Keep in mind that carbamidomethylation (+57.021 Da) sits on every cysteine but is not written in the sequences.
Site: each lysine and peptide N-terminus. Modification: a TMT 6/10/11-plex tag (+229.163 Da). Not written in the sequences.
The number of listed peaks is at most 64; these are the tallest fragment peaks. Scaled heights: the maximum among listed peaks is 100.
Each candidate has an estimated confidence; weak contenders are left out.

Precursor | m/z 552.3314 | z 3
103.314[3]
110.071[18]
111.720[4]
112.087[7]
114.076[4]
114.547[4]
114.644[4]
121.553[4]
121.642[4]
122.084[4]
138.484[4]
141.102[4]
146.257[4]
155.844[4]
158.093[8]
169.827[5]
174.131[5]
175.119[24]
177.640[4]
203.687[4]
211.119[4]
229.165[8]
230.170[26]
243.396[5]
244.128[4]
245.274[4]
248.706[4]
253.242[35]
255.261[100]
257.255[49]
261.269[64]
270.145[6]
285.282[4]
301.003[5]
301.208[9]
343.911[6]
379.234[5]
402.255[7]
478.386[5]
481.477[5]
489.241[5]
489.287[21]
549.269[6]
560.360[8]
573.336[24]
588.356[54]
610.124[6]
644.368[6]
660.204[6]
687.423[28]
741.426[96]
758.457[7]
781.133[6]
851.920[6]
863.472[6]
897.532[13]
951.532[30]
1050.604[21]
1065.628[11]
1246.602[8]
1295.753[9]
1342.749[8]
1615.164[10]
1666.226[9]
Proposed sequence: ATSVVARPAPLTSR (firm, 99%)
Modifications: only the fixed ones | Molecular formula: C69[13C]4H128N21[15N]O21 | Intensity explained: 46% | Cleavages seen: 10 of 13
Annotated peaks: 175.12 (y1+ +R) | 573.34 (y5+) | 644.37 (y6+ +A) | 741.43 (y7+ +P) | 897.53 (y8+ +R) | 301.21 (b1+ +A) | 402.26 (b2+ +T) | 489.29 (b3+ +S) | 588.36 (b4+ +V) | 687.42 (b5+ +V) | 758.46 (b6+ +A) | 158.09 (y1-NH3+) | 951.53 (y9-NH3+) | 1050.60 (y10-NH3+) | 1065.63 (b9-NH3+) | 560.36 (a4+) | 379.23 (internal PAPL) | 112.09 (R-NH3 immonium) | 230.17 (tag ion)

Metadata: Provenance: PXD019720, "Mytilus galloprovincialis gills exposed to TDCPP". The sample derives from Mytilus galloprovincialis. Sample conditions: run type: fraction series; material: gills; mixed conditions: control, solvent control (acetone) and TDCPP 10 µg/L at 7 and 28 days; extract: high pH reversed-phase peptide fraction; fraction: fraction 8. The protease here was trypsin. Instrument = LTQ Orbitrap Elite.